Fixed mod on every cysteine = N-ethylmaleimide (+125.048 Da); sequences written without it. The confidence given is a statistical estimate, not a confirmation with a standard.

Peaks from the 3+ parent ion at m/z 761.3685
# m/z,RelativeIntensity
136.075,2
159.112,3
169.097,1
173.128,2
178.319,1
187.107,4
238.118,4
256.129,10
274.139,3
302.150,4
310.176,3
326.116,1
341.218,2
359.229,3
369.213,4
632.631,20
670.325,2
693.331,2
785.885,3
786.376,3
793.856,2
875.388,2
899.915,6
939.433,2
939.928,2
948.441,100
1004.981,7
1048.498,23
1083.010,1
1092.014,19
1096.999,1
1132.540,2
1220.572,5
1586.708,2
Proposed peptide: VSSLPCWEVFRAQSQEYK
Probability correct: 90%
Runners-up: none found
PTMs: only the fixed ones
Explained intensity: 78%
Bond coverage: 7 of 17
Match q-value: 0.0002
Identified fragments: 136.075 imm. Y | 159.112 a2 | 169.097 b2-H2O | 187.107 b2 | 256.129 b3-H2O | 274.139 b3 | 310.176 y2 | 326.116 internal-PC | 369.213 b4-H2O | 670.325 y15³⁺ | 785.885 y12²⁺ | 899.915 y13²⁺ | 939.433 y14-H2O²⁺ | 939.928 y14-NH3²⁺ | 948.441 y14²⁺ | 1004.981 y15²⁺ | 1048.498 y16²⁺ | 1083.010 y17-H2O²⁺ | 1092.014 y17²⁺

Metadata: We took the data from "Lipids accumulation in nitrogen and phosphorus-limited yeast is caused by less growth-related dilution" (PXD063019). The study's record names Yarrowia lipolytica and Rhodotorula toruloides. Conditions of this sample: strain: IFO0880; material: cells; method: label-free data-dependent acquisition, Orbitrap Fusion Lumos. Proteins were proteolysed with trypsin. Peptides were fragmented with HCD.